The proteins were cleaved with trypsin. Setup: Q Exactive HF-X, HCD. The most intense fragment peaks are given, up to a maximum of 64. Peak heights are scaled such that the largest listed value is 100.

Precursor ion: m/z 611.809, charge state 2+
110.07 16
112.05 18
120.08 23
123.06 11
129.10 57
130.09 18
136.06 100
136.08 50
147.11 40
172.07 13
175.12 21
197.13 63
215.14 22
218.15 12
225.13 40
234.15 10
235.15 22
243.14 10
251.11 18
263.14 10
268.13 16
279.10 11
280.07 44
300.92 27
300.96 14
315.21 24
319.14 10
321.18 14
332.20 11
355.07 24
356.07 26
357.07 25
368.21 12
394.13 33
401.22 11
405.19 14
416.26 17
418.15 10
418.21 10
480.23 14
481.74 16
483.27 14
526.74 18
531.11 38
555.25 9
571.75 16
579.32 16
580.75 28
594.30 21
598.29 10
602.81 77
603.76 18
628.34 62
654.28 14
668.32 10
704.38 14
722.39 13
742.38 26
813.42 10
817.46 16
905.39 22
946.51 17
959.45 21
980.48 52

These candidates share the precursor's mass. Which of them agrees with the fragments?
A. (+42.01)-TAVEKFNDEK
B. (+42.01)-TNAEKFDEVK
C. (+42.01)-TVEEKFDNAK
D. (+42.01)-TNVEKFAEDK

C: (+42.01)-TVEEKFDNAK. b and y ion matches: 1 for A, 1 for B, 7 for C and 1 for D.

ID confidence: 99%
Interpreted peaks: Imm-F at 120.08, y1-H2O at 129.10, y1-NH3 at 130.09, y1 at 147.11, a2 at 215.14, y2 at 218.15, b2-H2O at 225.13, b2 at 243.14, y3 at 332.20, y8-H2O++ at 481.74, y5 at 594.30, precursor-H2O++ at 602.81, y6-H2O at 704.38, y6 at 722.39, y8 at 980.48